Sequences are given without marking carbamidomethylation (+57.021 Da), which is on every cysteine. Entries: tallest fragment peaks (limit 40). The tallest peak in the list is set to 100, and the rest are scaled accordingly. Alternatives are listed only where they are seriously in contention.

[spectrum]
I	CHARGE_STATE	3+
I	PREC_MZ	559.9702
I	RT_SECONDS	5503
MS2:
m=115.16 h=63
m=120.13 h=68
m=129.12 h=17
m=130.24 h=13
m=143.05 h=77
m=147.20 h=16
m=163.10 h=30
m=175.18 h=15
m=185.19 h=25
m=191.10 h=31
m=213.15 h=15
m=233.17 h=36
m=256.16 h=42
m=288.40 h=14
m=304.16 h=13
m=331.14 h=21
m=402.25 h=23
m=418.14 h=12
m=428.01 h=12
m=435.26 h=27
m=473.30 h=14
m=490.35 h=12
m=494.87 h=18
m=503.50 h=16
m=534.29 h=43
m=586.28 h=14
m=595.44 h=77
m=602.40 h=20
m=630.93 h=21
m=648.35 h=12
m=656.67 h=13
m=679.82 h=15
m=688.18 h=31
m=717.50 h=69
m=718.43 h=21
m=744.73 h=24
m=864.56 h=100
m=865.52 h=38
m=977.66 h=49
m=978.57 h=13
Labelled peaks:
mz,ion
175.18,y1
288.40,y2
435.26,y3
534.29,y4
503.50,y8++
595.44,y10++
630.93,y11++
688.18,y12++
744.73,y13++
191.10,b1
304.16,b2
418.14,b3
586.28,b5
163.10,a1
120.13,imm(F)
Interpretation: [Carbamyl]-FLNAPSKDDIVFLR (very likely, 90%)
Modifications: carbamylation on the N-terminus
Molecular formula: C77H120N20O22
Explained intensity: 37%
Bond coverage: 10 of 13

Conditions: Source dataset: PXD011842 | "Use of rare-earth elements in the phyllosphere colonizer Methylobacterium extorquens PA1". Species sampled: Methylorubrum extorquens PA1. Sample details: strain: PA1; material: bacterial cells. Digestion: trypsin. The peptide ions were fragmented by HCD; the mass spectrometer was Orbitrap Fusion. Fragments were measured at unit resolution, so match them within 0.5 m/z.